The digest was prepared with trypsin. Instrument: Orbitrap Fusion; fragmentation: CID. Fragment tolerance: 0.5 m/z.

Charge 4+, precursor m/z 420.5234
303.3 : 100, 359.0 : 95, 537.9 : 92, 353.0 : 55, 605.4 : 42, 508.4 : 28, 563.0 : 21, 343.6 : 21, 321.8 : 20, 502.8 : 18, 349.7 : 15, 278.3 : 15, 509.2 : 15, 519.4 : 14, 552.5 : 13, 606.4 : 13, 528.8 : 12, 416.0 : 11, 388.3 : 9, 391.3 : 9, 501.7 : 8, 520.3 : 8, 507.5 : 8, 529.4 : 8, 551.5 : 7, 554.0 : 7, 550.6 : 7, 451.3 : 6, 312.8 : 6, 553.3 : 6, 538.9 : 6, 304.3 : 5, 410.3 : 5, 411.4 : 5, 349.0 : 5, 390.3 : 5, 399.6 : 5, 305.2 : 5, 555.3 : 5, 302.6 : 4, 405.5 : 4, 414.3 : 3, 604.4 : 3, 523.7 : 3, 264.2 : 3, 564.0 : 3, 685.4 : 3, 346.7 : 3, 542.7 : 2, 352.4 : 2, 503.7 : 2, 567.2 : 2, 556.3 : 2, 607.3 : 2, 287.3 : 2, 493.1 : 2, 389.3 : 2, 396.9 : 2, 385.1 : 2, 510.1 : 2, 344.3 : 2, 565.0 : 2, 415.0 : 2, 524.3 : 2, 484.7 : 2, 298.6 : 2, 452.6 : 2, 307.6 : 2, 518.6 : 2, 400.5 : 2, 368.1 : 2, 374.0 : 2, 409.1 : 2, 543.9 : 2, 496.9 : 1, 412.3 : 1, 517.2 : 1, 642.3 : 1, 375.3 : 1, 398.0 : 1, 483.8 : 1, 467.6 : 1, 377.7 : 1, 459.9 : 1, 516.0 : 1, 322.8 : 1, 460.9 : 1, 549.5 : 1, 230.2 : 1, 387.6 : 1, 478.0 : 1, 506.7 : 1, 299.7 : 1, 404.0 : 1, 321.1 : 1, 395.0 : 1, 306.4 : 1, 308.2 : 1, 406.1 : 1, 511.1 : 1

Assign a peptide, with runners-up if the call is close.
{"(tmtpro)-LHSK(tmtpro)PGK(tmtpro)": "90%"}

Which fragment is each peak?
b2²⁺ (278.3), y3²⁺ (303.3), b3²⁺ (321.8), b4³⁺ (359.0), a1 (390.3), b5³⁺ (391.3), y1 (451.3), y2 (508.4), y4²⁺ (519.4), b4²⁺ (537.9), b2 (555.3), b2 13C (556.3), y5²⁺ (563.0), y3 (605.4), y3 13C (606.4)